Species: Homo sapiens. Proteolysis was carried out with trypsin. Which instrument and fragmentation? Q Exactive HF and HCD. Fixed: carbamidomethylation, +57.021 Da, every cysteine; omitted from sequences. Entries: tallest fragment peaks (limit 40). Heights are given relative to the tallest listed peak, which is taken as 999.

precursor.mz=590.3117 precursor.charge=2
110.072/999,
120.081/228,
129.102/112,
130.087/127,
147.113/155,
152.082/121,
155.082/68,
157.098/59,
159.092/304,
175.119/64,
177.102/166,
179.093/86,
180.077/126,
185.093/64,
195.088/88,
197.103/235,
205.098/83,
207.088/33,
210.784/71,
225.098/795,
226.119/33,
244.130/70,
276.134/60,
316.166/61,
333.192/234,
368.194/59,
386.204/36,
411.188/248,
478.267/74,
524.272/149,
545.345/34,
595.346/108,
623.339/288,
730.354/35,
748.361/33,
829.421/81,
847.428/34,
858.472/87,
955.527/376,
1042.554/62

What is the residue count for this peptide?
Peptide length = 10 residues.

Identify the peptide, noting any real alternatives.
HSPPTDLVWK (confident)

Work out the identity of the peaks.
110.072 [imm. H], 129.102 [y1-H2O], 130.087 [y1-NH3], 147.113 [y1], 157.098 [int SP-CO], 159.092 [imm. W], 185.093 [int SP], 197.103 [a2], 207.088 [b2-H2O], 225.098 [b2], 316.166 [y2-NH3], 333.192 [y2], 411.188 [int PPTD], 478.267 [y8++], 524.272 [int PPTDL], 545.345 [y4], 623.339 [int PPTDLV], 730.354 [b7-H2O], 748.361 [b7], 829.421 [b8-H2O], 847.428 [b8], 858.472 [y7], 955.527 [y8], 1042.554 [y9]

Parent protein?
Prelamin-A/C (LMNA, P02545), residues 506 to 515.

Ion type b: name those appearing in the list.
b2, b7 and b8.